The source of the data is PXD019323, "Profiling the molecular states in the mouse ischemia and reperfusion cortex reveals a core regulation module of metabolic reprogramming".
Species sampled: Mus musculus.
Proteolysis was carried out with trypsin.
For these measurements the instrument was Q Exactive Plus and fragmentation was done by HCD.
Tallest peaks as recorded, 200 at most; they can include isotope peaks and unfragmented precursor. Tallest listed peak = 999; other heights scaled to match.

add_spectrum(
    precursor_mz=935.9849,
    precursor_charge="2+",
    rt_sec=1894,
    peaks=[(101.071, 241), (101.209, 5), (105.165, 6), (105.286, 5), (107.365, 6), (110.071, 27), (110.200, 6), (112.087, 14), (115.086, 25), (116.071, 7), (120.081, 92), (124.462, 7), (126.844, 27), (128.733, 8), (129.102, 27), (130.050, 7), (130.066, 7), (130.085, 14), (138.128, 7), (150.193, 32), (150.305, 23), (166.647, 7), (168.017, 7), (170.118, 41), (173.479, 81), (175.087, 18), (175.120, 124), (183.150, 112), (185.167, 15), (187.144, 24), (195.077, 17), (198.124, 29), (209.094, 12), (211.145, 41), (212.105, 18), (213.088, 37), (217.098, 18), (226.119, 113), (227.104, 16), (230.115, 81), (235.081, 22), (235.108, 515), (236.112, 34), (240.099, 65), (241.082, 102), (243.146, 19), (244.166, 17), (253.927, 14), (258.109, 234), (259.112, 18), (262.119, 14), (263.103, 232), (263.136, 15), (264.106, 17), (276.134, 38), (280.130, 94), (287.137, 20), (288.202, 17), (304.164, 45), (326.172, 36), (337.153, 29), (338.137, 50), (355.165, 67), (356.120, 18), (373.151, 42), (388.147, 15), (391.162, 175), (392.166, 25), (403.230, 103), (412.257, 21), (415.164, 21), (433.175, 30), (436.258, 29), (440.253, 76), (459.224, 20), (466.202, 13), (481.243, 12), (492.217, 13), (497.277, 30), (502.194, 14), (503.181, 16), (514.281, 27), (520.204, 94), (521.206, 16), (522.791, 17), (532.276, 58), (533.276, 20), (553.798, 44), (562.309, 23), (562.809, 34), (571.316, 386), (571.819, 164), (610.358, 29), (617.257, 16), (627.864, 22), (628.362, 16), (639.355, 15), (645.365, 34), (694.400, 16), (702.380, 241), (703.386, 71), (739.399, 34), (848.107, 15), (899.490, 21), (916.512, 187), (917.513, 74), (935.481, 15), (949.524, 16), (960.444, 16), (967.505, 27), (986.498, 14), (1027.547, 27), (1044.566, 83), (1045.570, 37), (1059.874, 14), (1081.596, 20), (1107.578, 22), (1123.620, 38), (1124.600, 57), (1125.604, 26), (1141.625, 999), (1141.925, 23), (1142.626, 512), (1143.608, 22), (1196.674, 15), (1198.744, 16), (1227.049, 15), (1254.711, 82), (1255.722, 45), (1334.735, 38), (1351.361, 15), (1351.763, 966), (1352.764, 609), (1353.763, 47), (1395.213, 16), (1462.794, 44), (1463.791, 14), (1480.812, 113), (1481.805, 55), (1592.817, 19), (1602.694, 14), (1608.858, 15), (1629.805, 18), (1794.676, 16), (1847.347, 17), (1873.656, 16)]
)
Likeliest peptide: DFQEPLPQK(hib)GLEVER
Assignment confidence: good
Close rivals: none close
Modifications: hydroxyisobutyrylation on K9
Formula: C83H131N21O28
Calculated mass: 1869.9472 Da
Precursor error: +4.3 ppm
Intensity explained: 84%
Cleavages seen: 13 of 14
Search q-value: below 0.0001
From protein: Microtubule-associated protein 1A (Map1a, Q9QYR6)
Protein's organism: Mus musculus
Neutral mass: 1869.955 Da
Stretches of unproven order: D1-F2
What each peak is: 1141.625 -> y_9 | 1351.763 -> y_11 | 1352.764 -> y_11 M+1 | 235.108 -> a_2 | 1142.626 -> y_9 M+1 | 571.316 -> y_9++ | 702.380 -> y_6 | 101.071 -> Q immonium | 258.109 -> int. QE | 263.103 -> b_2 | 916.512 -> y_7 | 391.162 -> b_3 | 571.819 -> y_9++ M+1 | 175.120 -> y_1 | 1480.812 -> y_12 | 226.119 -> int. PQ | 183.150 -> int. PL-CO | 403.230 -> y_3 | 520.204 -> b_4 | 120.081 -> F immonium | 1044.566 -> y_8 | 1254.711 -> y_10 | 230.115 -> int. QE-CO | 440.253 -> int. PQK(hib) | 917.513 -> y_7 M+1 | 703.386 -> y_6 M+1 | 355.165 -> int. QEP | 240.099 -> int. QE-H2O | 532.276 -> y_4 | 1124.600 -> y_9-NH3 | 1481.805 -> y_12 M+1 | 1353.763 -> y_11 M+2 | 304.164 -> y_2 | 1255.722 -> y_10 M+1 | 1462.794 -> y_12-H2O | 373.151 -> b_3-H2O | 211.145 -> int. PL | 1334.735 -> y_11-NH3 | 276.134 -> int. FQ | 1123.620 -> y_9-H2O | 1045.570 -> y_8 M+1 | 645.365 -> y_5 | 236.112 -> a_2 M+1 | 739.399 -> int. PQK(hib)GLE | 562.809 -> y_9-NH3++ | 497.277 -> int. PQK(hib)G | 337.153 -> int. QEP-H2O | 198.124 -> int. PQ-CO | 436.258 -> int. PLPQ | 610.358 -> int. PQK(hib)GL | 1027.547 -> y_8-NH3 | 514.281 -> y_8-NH3++ | 1125.604 -> y_9-NH3 M+1 | 392.166 -> b_3 M+1 | 562.309 -> y_9-H2O++ | 627.864 -> y_10++ | 899.490 -> y_7-NH3 | 287.137 -> y_2-NH3 | 533.276 -> y_4 M+1 | 259.112 -> int. QE M+1 | 264.106 -> b_2 M+1 | 522.791 -> y_8++ | 503.181 -> b_4-NH3 | 617.257 -> b_5 | 628.362 -> y_10++ M+1 | 227.104 -> int. EP | 521.206 -> b_4 M+1 | 1608.858 -> y_13 | 1463.791 -> y_12-H2O M+1 | 112.087 -> R-NH3 immonium | 502.194 -> b_4-H2O | 209.094 -> int. EP-H2O